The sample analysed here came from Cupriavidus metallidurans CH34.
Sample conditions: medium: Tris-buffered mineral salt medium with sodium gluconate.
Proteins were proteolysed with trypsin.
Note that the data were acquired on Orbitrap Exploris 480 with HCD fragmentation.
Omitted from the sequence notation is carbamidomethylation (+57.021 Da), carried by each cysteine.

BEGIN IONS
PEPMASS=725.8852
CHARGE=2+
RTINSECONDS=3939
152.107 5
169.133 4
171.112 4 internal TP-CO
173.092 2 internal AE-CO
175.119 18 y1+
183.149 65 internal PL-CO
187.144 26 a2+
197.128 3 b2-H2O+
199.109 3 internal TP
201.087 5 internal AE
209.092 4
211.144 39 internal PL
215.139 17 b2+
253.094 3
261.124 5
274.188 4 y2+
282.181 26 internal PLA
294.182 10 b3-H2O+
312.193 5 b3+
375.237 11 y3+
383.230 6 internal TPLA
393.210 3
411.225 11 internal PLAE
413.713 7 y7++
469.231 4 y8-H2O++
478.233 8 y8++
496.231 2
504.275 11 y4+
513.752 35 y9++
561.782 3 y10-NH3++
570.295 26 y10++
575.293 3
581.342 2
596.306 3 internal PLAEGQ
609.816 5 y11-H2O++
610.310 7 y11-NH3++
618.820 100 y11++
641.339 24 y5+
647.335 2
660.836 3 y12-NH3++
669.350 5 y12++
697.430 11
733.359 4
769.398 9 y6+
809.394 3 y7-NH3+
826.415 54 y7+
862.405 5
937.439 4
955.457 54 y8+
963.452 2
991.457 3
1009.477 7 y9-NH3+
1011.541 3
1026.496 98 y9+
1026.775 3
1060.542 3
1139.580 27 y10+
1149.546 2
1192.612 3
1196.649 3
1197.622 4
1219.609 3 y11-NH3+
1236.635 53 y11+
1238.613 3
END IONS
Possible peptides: {"LTPLAEGQHETVR": "99%"}
Modified residues: none | Theoretical neutral mass: 1449.7576 Da | Bonds covered: 12 of 12 | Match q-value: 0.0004 | From protein: 4-hydroxy-tetrahydrodipicolinate synthase (dapA, Q1LPH2) | Species: Cupriavidus metallidurans | Neutral mass: 1449.756 Da | Residues the ladder does not order: none